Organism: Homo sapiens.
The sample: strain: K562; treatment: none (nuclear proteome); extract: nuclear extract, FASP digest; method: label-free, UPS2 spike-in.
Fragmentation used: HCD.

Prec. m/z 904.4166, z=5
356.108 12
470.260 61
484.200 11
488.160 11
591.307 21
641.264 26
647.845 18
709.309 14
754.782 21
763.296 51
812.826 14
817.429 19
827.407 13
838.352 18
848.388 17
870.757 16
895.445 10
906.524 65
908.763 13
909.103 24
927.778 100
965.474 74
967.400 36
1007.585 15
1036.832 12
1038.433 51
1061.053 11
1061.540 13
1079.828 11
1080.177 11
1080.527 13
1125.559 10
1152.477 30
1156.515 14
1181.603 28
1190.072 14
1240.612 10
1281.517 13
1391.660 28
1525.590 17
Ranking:
#1 LEEHAEEEANEEDVLGDETEEEETKPIELPVKEEEPPEK (confident)
Formula: C191H297N45O81 | Theoretical neutral mass: 4517.0504 Da | Explained intensity: 77% | Cleavages seen: 19 of 38 | Source protein: SAP domain-containing ribonucleoprotein (SARNP, P82979) | Residues: 42-80 | Organism: Homo sapiens | Residues the ladder does not order: L1-E6, D17-E18, E22-K25, P26-E28, P30-E35, P36-K39
Peak identities: y24 3+ = 927.78 | y25 3+ = 965.47 | y4 = 470.26 | b9 = 1038.43 | b13 2+ = 763.30 | b8 = 967.40 | b10 = 1152.48 | y10 = 1181.60 | b11 2+ = 641.26 | y23 3+ isotope = 909.10 | b13-NH3 2+ = 754.78 | y10 2+ = 591.31 | y14 2+ = 817.43 | y11 2+ = 647.85 | b7 = 838.35 | b13 = 1525.59 | b6 = 709.31 | b14 2+ = 812.83 | y20 2+ = 1190.07 | y21 3+ = 827.41 | y23 3+ = 908.76 | b11 = 1281.52 | y27 3+ = 1036.83 | b8 2+ = 484.20 | int. NEED = 488.16 | y18 2+ = 1061.05 | y19 2+ = 1125.56 | y21 2+ = 1240.61